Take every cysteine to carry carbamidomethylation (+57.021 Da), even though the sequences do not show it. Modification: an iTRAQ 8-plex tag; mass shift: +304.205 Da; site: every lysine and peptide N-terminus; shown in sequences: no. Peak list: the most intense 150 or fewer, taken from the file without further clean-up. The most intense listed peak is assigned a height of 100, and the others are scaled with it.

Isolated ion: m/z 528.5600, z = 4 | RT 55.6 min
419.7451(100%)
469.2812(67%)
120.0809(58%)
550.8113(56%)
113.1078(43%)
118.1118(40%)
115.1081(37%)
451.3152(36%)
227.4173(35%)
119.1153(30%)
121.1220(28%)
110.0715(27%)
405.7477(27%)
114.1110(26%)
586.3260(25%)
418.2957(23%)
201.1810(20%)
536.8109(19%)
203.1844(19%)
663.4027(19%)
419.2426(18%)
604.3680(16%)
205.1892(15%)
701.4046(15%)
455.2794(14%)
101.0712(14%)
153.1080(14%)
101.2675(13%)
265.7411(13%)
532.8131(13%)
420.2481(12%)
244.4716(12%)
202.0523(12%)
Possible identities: {"IWPHVYAFLQTK": "99%"}
Modified residues: only the fixed ones
Theoretical neutral mass: 2110.2189 Da
Mass error: -3.8 ppm
Backbone bonds with an ion: 7 of 11
Precursor neutral mass: 2110.211 Da
Order taken from the database: P3-H4, F8-T11
Annotation:
- y1, 451.3152
- b1, 418.2957
- b2, 604.3680
- b4^2, 419.7451
- b5^2, 469.2812
- b6^2, 550.8113
- b7^2, 586.3260
- y3-NH3, 663.4027
- immonium Q, 101.0712
- immonium H, 110.0715
- reporter, 113.1078
- reporter, 114.1110
- reporter, 115.1081
- reporter, 118.1118
- reporter, 119.1153
- reporter, 121.1220
- b4^2 isotope, 420.2481

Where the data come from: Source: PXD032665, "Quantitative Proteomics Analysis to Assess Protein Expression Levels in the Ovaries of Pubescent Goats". The sample was prepared from Capra hircus. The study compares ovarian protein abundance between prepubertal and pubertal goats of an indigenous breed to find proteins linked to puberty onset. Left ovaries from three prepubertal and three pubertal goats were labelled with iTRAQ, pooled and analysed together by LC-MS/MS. The proteins were cleaved with trypsin. Instrument of acquisition: Q Exactive HF.